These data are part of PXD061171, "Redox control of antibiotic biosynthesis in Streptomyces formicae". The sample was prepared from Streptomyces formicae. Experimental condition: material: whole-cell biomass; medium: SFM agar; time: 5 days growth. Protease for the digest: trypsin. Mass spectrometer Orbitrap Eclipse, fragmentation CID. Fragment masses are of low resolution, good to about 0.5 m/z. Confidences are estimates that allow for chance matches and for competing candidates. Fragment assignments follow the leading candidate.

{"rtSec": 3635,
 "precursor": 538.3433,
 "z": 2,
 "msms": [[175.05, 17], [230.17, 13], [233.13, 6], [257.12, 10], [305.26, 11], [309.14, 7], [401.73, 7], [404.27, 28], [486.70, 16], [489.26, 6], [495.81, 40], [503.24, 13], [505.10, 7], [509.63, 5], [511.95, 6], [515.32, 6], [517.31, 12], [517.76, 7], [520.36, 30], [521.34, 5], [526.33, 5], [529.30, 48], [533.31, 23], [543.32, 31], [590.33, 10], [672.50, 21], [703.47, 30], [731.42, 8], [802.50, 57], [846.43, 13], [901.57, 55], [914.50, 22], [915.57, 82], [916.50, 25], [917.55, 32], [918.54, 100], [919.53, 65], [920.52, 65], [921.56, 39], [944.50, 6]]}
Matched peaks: 175.05 y(1) | 257.12 y(2)-NH3 | 404.27 b(1) | 515.32 b(2)-H2O | 526.33 y(5)-NH3 | 529.30 parent-H2O 2+ | 533.31 b(2) | 543.32 y(5) | 590.33 b(3) | 672.50 y(6) | 703.47 b(4) | 802.50 b(5) | 901.57 b(6)
Match: (+304.21)-VEGIVVR [0.99]
Cleavages seen: 6 of 6; Source protein: Riboflavin biosynthesis protein (KY5_5856, A0A291QHB0); Taxon: Streptomyces formicae; Order taken from the database: none